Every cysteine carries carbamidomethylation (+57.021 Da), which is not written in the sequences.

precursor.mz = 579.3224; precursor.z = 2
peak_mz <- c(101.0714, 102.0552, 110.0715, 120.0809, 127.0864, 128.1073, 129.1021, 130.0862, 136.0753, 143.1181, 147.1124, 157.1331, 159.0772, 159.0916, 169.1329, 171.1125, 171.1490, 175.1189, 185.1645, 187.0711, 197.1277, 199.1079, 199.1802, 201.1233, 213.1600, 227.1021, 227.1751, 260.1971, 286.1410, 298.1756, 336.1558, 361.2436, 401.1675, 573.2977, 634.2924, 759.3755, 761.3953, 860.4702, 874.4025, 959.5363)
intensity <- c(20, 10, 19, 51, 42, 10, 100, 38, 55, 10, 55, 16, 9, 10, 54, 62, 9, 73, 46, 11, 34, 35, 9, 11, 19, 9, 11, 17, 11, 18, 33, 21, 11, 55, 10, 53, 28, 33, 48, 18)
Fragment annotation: [(102.0552, "Imm-E"), (129.1021, "y1-H2O"), (130.0862, "y1-NH3"), (147.1124, "y1"), (171.1125, "a2"), (199.1079, "b2"), (260.1971, "y2"), (286.1410, "GEV internal"), (298.1756, "b3"), (361.2436, "y3"), (401.1675, "VDGE internal"), (761.3953, "y7"), (860.4702, "y8"), (959.5363, "y9")]
Leading candidate: TPVVDGEVTIK
Assignment confidence: 99%
Mods: none | Molecular formula: C51H88N12O18 | Calculated mass: 1156.6340 Da | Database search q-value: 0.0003 | From protein: Molecular chaperone DnaJ (PTTT1_LOCUS7424, A0A8J9S3G5) | Organism: Phaeodactylum tricornutum | Stretches of unproven order: T1-P2, D5-V8

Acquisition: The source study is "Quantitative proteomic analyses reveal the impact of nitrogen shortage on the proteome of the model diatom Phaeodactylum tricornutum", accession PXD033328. The biological source of the sample is Phaeodactylum tricornutum. Sample details: strain: Pt1 CCMP2561; material: cells; time: 7 days. The enzyme used for digestion was trypsin. The spectra come from Q Exactive HF, and fragmentation was by HCD.